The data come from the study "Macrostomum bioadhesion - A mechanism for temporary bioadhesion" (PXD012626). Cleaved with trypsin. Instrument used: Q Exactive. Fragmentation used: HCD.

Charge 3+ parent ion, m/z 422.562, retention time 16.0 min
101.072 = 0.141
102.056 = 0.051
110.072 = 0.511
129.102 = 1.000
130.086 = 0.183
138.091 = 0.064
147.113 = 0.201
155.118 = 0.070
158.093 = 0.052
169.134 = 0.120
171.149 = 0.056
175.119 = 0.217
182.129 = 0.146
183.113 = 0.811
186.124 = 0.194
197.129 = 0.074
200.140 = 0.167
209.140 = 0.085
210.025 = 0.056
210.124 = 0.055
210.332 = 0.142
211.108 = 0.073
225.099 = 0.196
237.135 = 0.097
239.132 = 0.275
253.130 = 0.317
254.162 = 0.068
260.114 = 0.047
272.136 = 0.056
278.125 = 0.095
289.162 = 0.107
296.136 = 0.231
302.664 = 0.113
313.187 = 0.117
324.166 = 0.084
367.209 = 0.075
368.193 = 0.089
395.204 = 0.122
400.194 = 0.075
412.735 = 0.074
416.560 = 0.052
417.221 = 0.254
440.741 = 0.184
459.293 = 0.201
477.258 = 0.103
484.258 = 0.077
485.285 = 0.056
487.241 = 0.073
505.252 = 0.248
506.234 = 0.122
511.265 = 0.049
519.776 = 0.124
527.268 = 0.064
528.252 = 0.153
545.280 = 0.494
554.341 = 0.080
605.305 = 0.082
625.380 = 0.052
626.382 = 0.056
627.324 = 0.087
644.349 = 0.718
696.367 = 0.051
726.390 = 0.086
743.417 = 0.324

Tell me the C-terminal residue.
R (arginine).

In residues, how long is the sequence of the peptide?
Its length is 11 residues.

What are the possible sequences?
QVASHVVQQNR
Estimated confidence: 99%
Also possible: none in contention

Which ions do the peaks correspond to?
101.072 [a1], 110.072 [imm H], 158.093 [y1-NH3], 175.119 [y1], 200.140 [a2], 209.140 [internal-HV-CO], 210.124 [b2-H2O], 211.108 [b2-NH3], 225.099 [internal-SH], 237.135 [internal-HV], 253.130 [b5-H2O++], 272.136 [y2-NH3], 278.125 [internal-ASH-H2O], 289.162 [y2], 296.136 [internal-ASH], 302.664 [b6-H2O++], 324.166 [internal-SHV], 368.193 [b4-H2O], 395.204 [internal-VASH], 400.194 [y3-NH3], 416.560 [precursor-H2O+++], 417.221 [y3], 440.741 [y7++], 484.258 [y8++], 505.252 [b5-H2O], 506.234 [b5-NH3], 511.265 [y9-NH3++], 519.776 [y9++], 527.268 [y4-H2O], 528.252 [y4-NH3], 545.280 [y4], 605.305 [b6-NH3], 627.324 [y5-NH3], 644.349 [y5], 726.390 [y6-NH3], 743.417 [y6]

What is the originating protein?
4-hydroxyphenylpyruvate dioxygenase (A0A1I8IMR3), residues 664 to 674 (other genes whose proteins hold it: 3).

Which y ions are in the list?
y1, y2, y3, y4, y5, y6, y7, y8 and y9.

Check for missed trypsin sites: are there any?
Missed cleavages: none.

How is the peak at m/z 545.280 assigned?
For m/z 545.280, the assignment is y4: the last 4 residues (QQNR), charge 1+.